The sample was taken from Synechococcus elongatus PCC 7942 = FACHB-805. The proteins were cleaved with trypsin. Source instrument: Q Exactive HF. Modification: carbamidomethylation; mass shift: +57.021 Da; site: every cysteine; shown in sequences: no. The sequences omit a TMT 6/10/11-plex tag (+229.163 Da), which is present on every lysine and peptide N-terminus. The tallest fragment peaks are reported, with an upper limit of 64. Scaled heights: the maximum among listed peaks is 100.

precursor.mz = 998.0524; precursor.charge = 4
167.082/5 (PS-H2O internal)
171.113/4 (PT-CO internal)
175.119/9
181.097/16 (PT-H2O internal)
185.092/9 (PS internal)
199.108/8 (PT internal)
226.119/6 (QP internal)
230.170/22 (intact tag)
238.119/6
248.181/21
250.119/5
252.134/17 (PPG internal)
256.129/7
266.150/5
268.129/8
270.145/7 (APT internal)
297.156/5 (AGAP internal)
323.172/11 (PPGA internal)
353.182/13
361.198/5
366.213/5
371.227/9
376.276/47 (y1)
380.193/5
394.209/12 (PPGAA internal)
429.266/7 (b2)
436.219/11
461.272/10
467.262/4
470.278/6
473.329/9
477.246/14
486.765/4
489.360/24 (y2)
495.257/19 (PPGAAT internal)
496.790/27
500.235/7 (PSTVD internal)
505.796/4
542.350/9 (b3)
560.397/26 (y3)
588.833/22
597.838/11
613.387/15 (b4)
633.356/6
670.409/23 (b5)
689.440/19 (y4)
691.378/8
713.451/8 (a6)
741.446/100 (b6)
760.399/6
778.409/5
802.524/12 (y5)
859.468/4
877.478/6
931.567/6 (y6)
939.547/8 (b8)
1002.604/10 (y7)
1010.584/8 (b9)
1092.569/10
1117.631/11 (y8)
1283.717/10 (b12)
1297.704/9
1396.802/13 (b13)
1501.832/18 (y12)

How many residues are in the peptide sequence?
Its length is 37 residues.

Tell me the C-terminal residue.
It is lysine (K).

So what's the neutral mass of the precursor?
M = (m/z − 1.00728) × 4 = 3988.180 Da.

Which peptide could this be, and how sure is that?
AQLAGAPTATTALPPGAATPVSVSQPSTVDAELEALK
Estimated confidence: 0.99
Alternative assignments: nothing close